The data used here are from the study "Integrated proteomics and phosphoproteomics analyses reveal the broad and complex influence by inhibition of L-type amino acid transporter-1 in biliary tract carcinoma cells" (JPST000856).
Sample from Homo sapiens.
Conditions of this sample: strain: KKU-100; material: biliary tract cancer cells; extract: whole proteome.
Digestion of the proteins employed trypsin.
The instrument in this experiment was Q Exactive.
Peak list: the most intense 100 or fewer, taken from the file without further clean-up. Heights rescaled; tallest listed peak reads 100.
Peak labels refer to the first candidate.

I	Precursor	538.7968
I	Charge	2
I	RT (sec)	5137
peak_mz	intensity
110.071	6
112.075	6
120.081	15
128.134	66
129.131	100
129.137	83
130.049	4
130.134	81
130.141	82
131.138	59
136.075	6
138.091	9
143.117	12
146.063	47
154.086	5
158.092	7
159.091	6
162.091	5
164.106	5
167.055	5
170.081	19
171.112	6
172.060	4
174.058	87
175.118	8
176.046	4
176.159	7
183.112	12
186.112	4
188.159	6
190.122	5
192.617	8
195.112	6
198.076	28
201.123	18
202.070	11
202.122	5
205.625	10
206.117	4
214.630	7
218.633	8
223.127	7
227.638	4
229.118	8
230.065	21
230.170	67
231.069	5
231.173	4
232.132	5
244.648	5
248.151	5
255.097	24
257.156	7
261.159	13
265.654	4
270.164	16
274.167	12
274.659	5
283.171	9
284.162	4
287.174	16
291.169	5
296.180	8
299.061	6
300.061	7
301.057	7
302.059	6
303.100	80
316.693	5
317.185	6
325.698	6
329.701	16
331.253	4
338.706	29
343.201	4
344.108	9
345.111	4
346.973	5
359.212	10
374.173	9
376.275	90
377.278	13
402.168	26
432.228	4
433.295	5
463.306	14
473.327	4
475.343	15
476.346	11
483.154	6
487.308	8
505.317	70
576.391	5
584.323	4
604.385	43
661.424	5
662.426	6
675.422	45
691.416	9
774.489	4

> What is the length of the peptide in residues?
A total of 7 residues.

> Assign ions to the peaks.
m/z 376.275: y1 +K[TMT6plex]
m/z 505.317: y2 +E
m/z 604.385: y3 +V
m/z 675.422: y4 +A
m/z 774.489: y5 +V
m/z 174.058: b1 +[Acetyl]-M
m/z 303.100: b2 +E
m/z 402.168: b3 +V
m/z 487.308: y2-H2O
m/z 329.701: y4-NH3 2+
m/z 146.063: a1
m/z 374.173: a3
m/z 143.117: internal VA-CO
m/z 171.112: internal VA
m/z 201.123: internal EV-CO
m/z 229.118: internal EV
m/z 230.170: whole tag
m/z 128.134: reporter ion
m/z 129.131: reporter ion
m/z 129.137: reporter ion
m/z 130.134: reporter ion
m/z 130.141: reporter ion
m/z 131.138: reporter ion
m/z 231.173: whole tag isotope
m/z 377.278: y1 isotope

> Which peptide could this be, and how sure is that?
[Acetyl]-MEVAVEK[TMT6plex]
Confidence in the match: 0.99
Alternative assignments: none found